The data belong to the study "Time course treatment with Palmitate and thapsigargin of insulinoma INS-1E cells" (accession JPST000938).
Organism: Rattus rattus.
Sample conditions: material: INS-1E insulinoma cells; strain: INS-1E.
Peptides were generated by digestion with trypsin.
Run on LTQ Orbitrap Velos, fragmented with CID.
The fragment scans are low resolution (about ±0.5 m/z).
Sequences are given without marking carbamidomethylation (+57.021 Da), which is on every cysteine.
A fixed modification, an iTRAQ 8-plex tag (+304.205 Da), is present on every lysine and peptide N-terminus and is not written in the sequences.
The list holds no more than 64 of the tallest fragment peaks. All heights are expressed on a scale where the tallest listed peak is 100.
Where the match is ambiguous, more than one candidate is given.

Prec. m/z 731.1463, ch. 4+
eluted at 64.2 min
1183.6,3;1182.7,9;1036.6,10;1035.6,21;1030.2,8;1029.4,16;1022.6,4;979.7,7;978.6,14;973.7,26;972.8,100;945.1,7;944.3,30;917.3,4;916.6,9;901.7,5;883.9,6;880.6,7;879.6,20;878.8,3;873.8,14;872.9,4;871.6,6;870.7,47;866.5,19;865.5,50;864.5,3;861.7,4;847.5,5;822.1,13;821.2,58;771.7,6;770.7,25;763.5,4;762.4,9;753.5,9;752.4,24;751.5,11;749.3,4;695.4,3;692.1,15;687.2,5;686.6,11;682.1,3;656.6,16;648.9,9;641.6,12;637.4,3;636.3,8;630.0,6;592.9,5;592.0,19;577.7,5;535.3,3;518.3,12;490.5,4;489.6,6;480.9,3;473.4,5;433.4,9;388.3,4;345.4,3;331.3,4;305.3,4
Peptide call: TECGLLGFVTDLKQDYQAVR
How sure: 0.99
Modified residues: only the fixed ones
Observed mass: 2920.556 Da
Order not fixed by the main ion series: T1-E2, D11-L12, D15-Y16, A18-R20
Labelled peaks:
345.4	y3
433.4	b5++
473.4	y4
518.3	b7++ or b2-NH3
535.3	b2
592.0	b8++
641.6	b9++
648.9	y14+++
656.6	y8++
686.6	y15+++
692.1	b10++
695.4	b3
751.5	y6
752.4	b4
753.5	b4 13C
770.7	y10++
821.2	y11++
847.5	b5-H2O
865.5	b5
866.5	b5 13C
870.7	y12++
879.6	y7
880.6	y7 13C
944.3	y13++
972.8	y14++
978.6	b6
979.7	b6 13C
1029.4	y15++
1035.6	b7
1036.6	b7 13C
1182.7	b8
1183.6	b8 13C